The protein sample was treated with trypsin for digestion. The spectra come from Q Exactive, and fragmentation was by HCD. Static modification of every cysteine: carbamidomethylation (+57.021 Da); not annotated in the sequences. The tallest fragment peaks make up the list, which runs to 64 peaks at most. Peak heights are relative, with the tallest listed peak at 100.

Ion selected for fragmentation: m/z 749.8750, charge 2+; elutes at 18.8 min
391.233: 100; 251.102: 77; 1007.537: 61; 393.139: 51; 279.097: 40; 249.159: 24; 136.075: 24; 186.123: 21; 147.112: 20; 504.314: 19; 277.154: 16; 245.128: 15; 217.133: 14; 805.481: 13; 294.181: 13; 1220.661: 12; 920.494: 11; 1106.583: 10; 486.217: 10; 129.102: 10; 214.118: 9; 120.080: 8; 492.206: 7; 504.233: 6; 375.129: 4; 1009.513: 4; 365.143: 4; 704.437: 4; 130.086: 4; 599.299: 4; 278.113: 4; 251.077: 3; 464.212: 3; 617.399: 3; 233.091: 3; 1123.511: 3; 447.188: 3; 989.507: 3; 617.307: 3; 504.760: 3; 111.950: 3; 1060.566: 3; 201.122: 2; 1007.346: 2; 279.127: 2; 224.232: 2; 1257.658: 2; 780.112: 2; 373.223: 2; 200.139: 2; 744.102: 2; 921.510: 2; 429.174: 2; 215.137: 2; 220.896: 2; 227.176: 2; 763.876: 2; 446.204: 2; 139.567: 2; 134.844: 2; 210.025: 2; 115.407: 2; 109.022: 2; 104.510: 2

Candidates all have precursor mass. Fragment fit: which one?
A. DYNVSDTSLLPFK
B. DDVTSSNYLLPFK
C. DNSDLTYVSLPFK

A, peptide DYNVSDTSLLPFK.

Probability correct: 0.99
Explained peaks: 147.112 [y(1)], 294.181 [y(2)], 391.233 [y(3)], 504.314 [y(4)], 617.399 [y(5)], 704.437 [y(6)], 805.481 [y(7)], 920.494 [y(8)], 1007.537 [y(9)], 1220.661 [y(11)], 279.097 [b(2)], 393.139 [b(3)], 492.206 [b(4)], 129.102 [y(1)-H2O], 130.086 [y(1)-NH3], 277.154 [y(2)-NH3], 373.223 [y(3)-H2O], 375.129 [b(3)-H2O], 251.102 [a(2)], 365.143 [a(3)], 464.212 [a(4)], 186.123 [internal NV-CO], 201.122 [internal SL], 214.118 [internal NV], 217.133 [internal PF-CO], 227.176 [internal LL], 245.128 [internal PF], 278.113 [internal YN], 120.080 [immonium F], 136.075 [immonium Y]